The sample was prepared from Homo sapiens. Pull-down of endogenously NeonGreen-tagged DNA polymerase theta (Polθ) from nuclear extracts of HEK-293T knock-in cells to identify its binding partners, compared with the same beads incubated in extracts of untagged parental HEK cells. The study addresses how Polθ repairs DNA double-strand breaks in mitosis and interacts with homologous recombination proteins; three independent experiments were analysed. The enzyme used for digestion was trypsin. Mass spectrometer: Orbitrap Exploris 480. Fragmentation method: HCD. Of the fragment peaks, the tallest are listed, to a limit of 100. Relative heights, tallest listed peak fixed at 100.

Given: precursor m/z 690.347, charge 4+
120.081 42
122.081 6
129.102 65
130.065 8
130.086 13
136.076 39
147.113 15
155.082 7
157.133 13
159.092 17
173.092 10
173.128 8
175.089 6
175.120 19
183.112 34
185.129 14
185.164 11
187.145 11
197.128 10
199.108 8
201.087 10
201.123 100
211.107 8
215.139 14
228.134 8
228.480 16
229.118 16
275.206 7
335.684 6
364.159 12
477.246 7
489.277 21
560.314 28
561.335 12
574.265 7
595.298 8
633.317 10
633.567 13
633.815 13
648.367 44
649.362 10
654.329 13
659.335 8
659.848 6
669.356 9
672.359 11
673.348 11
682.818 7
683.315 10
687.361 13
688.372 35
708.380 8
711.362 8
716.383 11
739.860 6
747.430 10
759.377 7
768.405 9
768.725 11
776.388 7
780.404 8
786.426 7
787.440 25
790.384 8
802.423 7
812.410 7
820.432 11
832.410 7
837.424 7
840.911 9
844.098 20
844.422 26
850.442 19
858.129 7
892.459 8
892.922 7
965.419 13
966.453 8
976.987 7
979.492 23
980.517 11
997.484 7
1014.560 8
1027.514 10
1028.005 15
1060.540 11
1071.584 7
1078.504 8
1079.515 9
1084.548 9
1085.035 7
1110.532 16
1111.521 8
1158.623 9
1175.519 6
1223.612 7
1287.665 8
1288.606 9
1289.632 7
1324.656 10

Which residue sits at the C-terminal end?
Lysine [K].

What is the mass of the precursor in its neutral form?
Applying (m/z − 1.00728) × 4 yields 2757.359 Da.

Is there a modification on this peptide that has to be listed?
The answer is no.

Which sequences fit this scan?
EVPEHITEEELKTLMECVSNTAKK
Reliability: secure, 99%

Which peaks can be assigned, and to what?
201.123: a2+; 129.102: y1-H2O+; 648.367: y6+; 979.492: y9+; 844.098: y22+++; 850.442: y8+; 229.118: b2+; 1110.532: y10+; 147.113: y1+; 654.329: y12-NH3++; 130.086: y1-NH3+; 633.815: y22++++ M+2; 633.567: y22++++ M+1; 364.159: internal PEH; 561.335: y5+; 768.725: y20+++; 1027.514: y18++; 633.317: y22++++; 1324.656: y12+; 747.430: y7+; 1288.606: b11-H2O+; 211.107: b2-H2O+; 574.265: b5-H2O+; 997.484: b17-H2O++; 1223.612: y11+; 759.377: b13-H2O++; 275.206: y2+; 976.987: y17++; 477.246: internal PEHI; 1175.519: b10-H2O+